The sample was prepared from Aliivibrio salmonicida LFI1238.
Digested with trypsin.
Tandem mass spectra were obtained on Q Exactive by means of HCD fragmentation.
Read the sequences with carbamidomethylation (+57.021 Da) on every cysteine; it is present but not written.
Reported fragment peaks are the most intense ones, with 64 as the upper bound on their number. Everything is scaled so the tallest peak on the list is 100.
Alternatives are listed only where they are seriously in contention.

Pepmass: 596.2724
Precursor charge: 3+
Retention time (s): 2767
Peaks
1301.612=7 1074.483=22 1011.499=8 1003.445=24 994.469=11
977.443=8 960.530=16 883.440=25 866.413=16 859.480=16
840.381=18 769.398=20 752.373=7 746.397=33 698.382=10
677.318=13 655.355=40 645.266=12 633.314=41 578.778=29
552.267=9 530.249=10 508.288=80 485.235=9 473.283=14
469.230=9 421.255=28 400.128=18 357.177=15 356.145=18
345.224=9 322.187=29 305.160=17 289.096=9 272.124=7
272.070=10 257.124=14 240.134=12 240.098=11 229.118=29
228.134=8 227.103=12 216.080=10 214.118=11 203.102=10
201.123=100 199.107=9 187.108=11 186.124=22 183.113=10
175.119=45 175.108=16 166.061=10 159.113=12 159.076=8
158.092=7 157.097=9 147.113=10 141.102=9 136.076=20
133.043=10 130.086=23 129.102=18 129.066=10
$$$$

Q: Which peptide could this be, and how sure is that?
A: DLQQCMQNNFSVFR - near certain

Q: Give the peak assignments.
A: y1 (175.12); y2 (322.19); y3 (421.26); y4 (508.29); y5 (655.36); y6 (769.40); y7 (883.44); y8 (1011.50); b2 (229.12); b3 (357.18); b4 (485.24); b5 (645.27); y1-NH3 (158.09); y2-NH3 (305.16); y6-NH3 (752.37); y7-NH3 (866.41); y8-NH3 (994.47); a2 (201.12); internal-SV-CO (159.11); internal-SV (187.11); internal-QQ (257.12); internal-QC (289.10); imm(C(cam)) (133.04)
Likely also present: ASVTPEELTLLCQGIR, 3+, precursor 596.32. Ions: b2 (159.08); y3 (345.22); y4 (473.28); y5 (633.31); y6 (746.40); y7 (859.48); y8 (960.53)